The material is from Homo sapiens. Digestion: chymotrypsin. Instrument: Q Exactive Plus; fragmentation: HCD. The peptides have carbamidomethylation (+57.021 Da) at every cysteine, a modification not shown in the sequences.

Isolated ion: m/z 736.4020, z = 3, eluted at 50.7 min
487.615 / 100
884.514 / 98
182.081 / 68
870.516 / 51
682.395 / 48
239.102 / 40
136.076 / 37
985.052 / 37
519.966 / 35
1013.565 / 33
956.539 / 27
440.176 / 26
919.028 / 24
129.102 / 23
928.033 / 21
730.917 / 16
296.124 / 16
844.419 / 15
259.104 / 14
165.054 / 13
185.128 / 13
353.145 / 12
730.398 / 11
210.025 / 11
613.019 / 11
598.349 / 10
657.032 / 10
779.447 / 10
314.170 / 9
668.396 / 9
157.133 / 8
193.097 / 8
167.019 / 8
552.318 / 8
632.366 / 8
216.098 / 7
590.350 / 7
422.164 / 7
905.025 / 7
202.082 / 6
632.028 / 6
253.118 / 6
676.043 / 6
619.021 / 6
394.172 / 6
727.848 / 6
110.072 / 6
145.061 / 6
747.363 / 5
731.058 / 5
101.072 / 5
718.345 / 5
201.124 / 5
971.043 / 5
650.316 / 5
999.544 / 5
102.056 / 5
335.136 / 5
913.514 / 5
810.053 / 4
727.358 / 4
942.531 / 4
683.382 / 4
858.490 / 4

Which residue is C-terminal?
Tyrosine, i.e. Y.

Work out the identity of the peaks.
* 182.08 = y1
* 239.10 = y2
* 296.12 = y3
* 353.15 = y4
* 440.18 = y5
* 650.32 = y7
* 747.36 = y8
* 844.42 = y9
* 129.10 = b2^2+
* 598.35 = b10^2+
* 682.40 = b12^2+
* 730.92 = b13^2+
* 779.45 = b14^2+
* 884.51 = b16^2+
* 928.03 = b17^2+
* 956.54 = b18^2+
* 985.05 = b19^2+
* 1013.57 = b20^2+
* 335.14 = y4-H2O
* 422.16 = y5-H2O
* 919.03 = b17-H2O^2+
* 730.40 = precursor-H2O^3+
* 145.06 = internal SG
* 201.12 = internal SL
* 202.08 = internal SGG
* 259.10 = internal SGGG
* 102.06 = imm(E)
* 136.08 = imm(Y)

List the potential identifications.
#1 KKREEAPSLRPAPPPISGGGY | secure

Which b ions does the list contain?
b2, b10, b12, b13, b14, b16, b17, b18, b19 and b20.